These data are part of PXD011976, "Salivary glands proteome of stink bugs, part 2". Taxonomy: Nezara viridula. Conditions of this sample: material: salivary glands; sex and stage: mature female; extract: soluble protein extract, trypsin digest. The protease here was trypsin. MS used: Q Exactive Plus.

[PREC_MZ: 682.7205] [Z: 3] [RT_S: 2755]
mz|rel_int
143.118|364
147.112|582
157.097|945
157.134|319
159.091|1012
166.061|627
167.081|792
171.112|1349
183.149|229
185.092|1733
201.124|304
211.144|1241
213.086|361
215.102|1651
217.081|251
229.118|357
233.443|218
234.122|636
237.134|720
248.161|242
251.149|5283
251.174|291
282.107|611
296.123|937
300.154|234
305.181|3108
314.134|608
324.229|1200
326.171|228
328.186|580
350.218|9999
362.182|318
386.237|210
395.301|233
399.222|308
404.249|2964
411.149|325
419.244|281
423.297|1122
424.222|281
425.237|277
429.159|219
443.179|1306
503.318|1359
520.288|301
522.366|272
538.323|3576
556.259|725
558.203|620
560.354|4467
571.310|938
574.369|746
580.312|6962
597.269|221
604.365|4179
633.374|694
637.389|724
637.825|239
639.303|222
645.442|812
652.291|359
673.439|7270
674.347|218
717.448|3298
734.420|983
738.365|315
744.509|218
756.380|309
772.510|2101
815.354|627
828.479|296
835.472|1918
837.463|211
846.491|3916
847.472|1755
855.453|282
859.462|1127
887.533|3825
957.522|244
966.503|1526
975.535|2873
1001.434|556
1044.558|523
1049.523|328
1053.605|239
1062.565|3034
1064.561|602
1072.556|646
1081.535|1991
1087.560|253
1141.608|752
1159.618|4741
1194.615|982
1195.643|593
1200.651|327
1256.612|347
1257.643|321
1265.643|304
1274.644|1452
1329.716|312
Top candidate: IHVPLIVDPSEEITVVGTK
Match probability: 99%
Mods: none
Theoretical neutral mass: 2045.1409 Da
Precursor mass error: -0.6 ppm
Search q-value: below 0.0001
From protein: K Homology domain-containing protein (NEZAVI_LOCUS5212, A0A9P0H3T1)
Protein positions: 157-175
Protein's organism: Nezara viridula
Labelled peaks: y1 147.112, internal-VG 157.097, internal-PS-H2O 167.081, internal-PL-CO 183.149, internal-PS 185.092, internal-TV 201.124, internal-PL 211.144, internal-DP 213.086, internal-VD 215.102, internal-SE 217.081, internal-HV 237.134, y2 248.161, b2 251.149, internal-PSE-H2O 296.123, y3 305.181, internal-PSE 314.134, internal-PLI 324.229, internal-IVD 328.186, b3 350.218, y4-H2O 386.237, y4 404.249, internal-VPLI 423.297, internal-IVDP 425.237, internal-DPSE 429.159, internal-PSEE 443.179, y5 503.318, internal-PLIVD 538.323, internal-PSEEI 556.259, b5 560.354, y11-H2O++ 571.310, y11++ 580.312, y6 604.365, y12++ 637.825, a6 645.442, b6 673.439, y7 717.448, a7 744.509, b7 772.510, y8-H2O 828.479, y8 846.491, b8 887.533, y9-H2O 957.522, y9 975.535, y10-H2O 1044.558, b10-H2O 1053.605, y10 1062.565, y11-H2O 1141.608, y11 1159.618, b11 1200.651, y12 1274.644